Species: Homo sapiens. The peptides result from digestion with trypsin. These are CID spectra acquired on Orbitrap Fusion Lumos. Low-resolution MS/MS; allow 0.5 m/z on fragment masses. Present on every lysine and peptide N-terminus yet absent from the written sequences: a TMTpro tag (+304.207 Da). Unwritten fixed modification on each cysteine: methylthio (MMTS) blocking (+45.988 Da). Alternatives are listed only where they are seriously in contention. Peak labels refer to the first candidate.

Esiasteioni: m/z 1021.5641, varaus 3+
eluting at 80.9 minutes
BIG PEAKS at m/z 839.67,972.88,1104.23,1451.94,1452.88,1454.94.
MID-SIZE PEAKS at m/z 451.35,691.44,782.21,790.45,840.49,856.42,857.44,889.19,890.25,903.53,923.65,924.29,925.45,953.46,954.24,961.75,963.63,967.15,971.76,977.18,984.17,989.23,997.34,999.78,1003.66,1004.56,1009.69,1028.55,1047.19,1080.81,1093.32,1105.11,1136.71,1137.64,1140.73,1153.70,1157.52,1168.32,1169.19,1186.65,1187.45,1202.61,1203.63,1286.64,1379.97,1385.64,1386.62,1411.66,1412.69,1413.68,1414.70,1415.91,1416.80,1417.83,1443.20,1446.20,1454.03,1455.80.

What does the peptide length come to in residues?
Peptide length = 19 residues.

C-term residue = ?
E = glutamate.

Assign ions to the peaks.
| m/z | ion |
|---|---|
| 691.44 | b4+ |
| 782.21 | b9++ |
| 790.45 | b5+ |
| 839.67 | b10++ |
| 856.42 | y4+ |
| 857.44 | y4+ 13C |
| 889.19 | b11++ |
| 903.53 | b6+ |
| 953.46 | y5-H2O+ or b12++ |
| 967.15 | y11++ |
| 972.88 | b18+++ |
| 1028.55 | y6+ |
| 1080.81 | y13++ |
| 1104.23 | b15++ |
| 1140.73 | y7-NH3+ |
| 1157.52 | y7+ |
| 1186.65 | y15++ |
| 1286.64 | y8+ |
| 1385.64 | y9+ |
| 1386.62 | y9+ 13C |

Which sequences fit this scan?
GSLEVLNLKDVEEGDEKFE (prob. 0.99)

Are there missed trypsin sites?
2 altogether: after K9 and K17.

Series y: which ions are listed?
y4, y6, y7, y8, y9, y11, y13 and y15.